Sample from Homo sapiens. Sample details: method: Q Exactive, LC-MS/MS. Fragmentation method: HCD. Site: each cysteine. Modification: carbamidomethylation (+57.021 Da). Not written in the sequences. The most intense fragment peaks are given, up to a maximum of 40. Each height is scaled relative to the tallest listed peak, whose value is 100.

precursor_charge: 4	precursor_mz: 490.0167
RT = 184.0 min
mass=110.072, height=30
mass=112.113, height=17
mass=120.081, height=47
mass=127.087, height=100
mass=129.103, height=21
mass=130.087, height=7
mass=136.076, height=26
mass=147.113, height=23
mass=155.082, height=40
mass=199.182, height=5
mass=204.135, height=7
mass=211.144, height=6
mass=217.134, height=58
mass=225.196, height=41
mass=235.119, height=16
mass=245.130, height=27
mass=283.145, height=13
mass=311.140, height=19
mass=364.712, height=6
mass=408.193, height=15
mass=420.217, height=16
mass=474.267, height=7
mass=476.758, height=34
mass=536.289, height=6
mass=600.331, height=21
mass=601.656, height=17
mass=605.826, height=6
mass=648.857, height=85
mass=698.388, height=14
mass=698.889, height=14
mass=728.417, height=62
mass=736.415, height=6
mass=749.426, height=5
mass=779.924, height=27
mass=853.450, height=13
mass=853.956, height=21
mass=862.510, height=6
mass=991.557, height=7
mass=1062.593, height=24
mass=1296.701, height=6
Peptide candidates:
1. GPPFYVPHAEIERLFGK: 0.99
Chemical formula: C94H137N23O23 | Monoisotopic mass: 1956.0258 Da | Intensity explained: 77% | Organism: Homo sapiens | Precursor neutral mass: 1956.038 Da
Annotation: 110.072 Imm-H; 120.081 Imm-F; 127.087 a2; 129.103 y1-H2O; 130.087 y1-NH3; 136.076 Imm-Y; 147.113 y1; 155.082 b2; 204.135 y2; 217.134 internal PF-CO; 235.119 internal PH; 245.130 internal PF; 283.145 internal FY-CO; 311.140 internal FY; 408.193 internal PFY; 536.289 b14(3+); 600.331 y10(2+); 601.656 y15(3+); 648.857 y11(2+); 698.388 y12(2+); 698.889 y12(2+) isotope; 749.426 y6; 779.924 y13(2+); 853.450 y14(2+); 853.956 y14(2+) isotope; 862.510 y7; 991.557 y8; 1062.593 y9; 1296.701 y11